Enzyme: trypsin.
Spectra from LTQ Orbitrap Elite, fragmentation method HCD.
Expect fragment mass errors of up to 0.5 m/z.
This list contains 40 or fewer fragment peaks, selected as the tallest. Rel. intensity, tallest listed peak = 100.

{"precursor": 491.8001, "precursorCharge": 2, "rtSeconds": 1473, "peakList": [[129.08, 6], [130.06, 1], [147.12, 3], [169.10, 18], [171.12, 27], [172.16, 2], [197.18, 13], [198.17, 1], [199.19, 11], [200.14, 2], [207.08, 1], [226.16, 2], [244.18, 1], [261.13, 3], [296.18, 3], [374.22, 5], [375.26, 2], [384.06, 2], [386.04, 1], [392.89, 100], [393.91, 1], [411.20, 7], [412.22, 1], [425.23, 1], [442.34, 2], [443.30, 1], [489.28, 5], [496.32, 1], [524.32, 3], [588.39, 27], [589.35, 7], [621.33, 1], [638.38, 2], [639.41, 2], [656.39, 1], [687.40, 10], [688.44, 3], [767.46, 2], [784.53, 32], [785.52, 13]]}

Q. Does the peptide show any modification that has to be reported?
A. Modifications to report: none.

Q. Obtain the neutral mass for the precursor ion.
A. The expression (m/z − 1.00728) × 2 evaluates to 981.586 Da.

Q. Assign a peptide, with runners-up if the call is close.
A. VVPVVDLNK
Estimated probability: 99%
Other possibilities: none close

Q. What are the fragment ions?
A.
129.08 y1-H2O
147.12 y1
171.12 a2
199.19 b2
261.13 y2
296.18 b3
374.22 y3
392.89 y7²⁺
442.34 y8²⁺
489.28 y4
588.39 y5
589.35 y5 13C
687.40 y6
688.44 y6 13C
784.53 y7
785.52 y7 13C

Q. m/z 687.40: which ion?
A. The ion at m/z 687.40 is y6, corresponding to the last 6 residues (VVDLNK), charge 1+.

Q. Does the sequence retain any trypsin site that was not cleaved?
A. The peptide contains none.